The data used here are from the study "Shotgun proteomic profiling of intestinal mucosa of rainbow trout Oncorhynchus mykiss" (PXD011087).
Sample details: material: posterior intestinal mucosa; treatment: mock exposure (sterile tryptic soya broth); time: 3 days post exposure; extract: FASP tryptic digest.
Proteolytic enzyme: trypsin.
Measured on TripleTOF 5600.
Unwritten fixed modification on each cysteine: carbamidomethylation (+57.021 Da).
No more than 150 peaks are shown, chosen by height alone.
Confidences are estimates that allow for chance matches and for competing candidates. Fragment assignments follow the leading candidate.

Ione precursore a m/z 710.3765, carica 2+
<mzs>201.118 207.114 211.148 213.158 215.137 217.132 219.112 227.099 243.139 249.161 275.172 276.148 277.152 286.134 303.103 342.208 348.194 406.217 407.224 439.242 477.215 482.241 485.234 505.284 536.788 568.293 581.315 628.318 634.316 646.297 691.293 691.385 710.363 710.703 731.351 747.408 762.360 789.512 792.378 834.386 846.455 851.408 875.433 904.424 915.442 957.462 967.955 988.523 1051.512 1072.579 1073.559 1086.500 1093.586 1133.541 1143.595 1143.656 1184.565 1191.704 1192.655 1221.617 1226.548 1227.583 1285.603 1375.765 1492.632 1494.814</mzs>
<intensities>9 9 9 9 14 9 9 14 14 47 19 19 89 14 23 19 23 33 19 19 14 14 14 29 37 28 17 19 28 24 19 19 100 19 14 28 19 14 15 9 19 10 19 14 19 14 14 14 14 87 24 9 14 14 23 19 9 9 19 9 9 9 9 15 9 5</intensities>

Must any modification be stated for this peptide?
None.

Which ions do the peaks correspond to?
275.172 y2 +QK
406.217 y3 +M
505.284 y4 +V
634.316 y5 +E
747.408 y6 +L
1072.579 y9 +PEV
536.788 y9++
1143.595 y10 +A
277.152 b2 +YL
348.194 b3 +A
249.161 a2
407.224 y3 isotope

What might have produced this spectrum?
YLAPEVLEVMQK
Confidence in the match: good, 90%